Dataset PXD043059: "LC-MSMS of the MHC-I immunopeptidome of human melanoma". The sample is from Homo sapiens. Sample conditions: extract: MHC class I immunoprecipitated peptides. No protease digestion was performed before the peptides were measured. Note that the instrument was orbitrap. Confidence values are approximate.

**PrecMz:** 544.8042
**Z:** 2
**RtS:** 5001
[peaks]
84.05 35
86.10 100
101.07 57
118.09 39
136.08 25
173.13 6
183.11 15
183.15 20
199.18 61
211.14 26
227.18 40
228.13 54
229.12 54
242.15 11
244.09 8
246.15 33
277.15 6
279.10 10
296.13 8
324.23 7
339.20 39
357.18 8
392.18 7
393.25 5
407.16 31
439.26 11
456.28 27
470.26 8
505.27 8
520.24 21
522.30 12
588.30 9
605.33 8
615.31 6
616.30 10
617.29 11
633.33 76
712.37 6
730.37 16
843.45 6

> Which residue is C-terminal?
Valine (V)

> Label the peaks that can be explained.
118.09: y1+ +V, 246.15: y2+ +Q, 456.28: y4+ +PL, 227.18: b2+ +LL, 505.27: b4+ +YD, 633.33: b5+ +Q, 730.37: b6+ +P, 843.45: b7+ +L, 228.13: y2-H2O+, 229.12: y2-NH3+, 439.26: y4-NH3+, 615.31: b5-H2O+, 616.30: b5-NH3+, 712.37: b6-H2O+, 199.18: a2+, 605.33: a5+, 183.15: internal PL-CO, 211.14: internal PL, 242.15: internal LQ, 244.09: internal DQ, 277.15: internal LY, 279.10: internal YD, 339.20: internal QPL, 392.18: internal LYD, 407.16: internal YDQ, 520.24: internal LYDQ, 84.05: Q-NH3 immonium, 86.10: L/I immonium, 101.07: Q immonium, 136.08: Y immonium

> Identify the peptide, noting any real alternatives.
1. LLYDQPLQV (confidence 99%)

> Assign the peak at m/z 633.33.
m/z 633.33 = b5+; the first 5 residues (LLYDQ), charge 1+.

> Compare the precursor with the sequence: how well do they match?
Computed m/z 544.8030, giving +2.3 ppm error.